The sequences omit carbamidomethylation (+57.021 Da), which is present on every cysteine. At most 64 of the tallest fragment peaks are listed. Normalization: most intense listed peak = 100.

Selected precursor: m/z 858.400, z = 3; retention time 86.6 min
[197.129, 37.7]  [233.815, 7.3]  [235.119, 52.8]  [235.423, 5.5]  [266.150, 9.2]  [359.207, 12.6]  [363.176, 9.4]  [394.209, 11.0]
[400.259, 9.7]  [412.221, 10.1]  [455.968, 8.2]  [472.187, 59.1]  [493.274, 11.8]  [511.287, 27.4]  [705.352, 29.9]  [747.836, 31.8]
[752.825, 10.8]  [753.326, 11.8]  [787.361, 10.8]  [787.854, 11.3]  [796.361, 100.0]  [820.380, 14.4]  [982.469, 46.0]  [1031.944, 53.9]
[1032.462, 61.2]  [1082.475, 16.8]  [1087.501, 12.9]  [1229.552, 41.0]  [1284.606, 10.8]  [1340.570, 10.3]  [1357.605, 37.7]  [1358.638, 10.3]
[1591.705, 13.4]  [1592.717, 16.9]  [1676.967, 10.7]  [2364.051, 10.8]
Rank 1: VPVSQPGMADPHQFFDDTSSAPSR
Chance of being right: 0.90
Alternatives: none in contention
Monoisotopic mass: 2572.1653 Da; Share of listed intensity explained: 77%; Bond coverage: 10 of 23; From protein: Protein YIF1B (Yif1b, Q9CX30); Precursor neutral mass: 2572.178 Da; Stretches of unproven order: V1-P2, V3-Q5, P6-D10, F15-D16, T18-A21, P22-R24
Fragment assignments:
y_3 359.207
y_7 705.352
y_8 820.380
y_10 1082.475
y_11 1229.552
y_12 1357.605
y_13^2 747.836
y_14 1591.705
y_14^2 796.361
y_19^2 1031.944
b_2 197.129
b_5 511.287
b_10 982.469
y_12-17 1340.570
y_14-18^2 787.361
y_14-17^2 787.854
b_5-18 493.274
internal PH 235.119
internal PHQ 363.176
internal PVSQ 412.221
internal PGMAD 472.187
y_14 M+1 1592.717

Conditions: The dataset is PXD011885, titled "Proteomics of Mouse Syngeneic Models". The biological source of the sample is Mus musculus. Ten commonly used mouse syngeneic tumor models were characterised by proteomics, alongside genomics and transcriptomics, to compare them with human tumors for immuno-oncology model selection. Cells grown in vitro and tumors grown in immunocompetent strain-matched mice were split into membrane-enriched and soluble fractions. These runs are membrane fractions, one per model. Recorded for this sample: strain: RENCA; tumor type: renal cancer; extract: membrane-enriched fraction. Enzyme: trypsin. The instrument in this experiment was Q Exactive; ions were fragmented by HCD.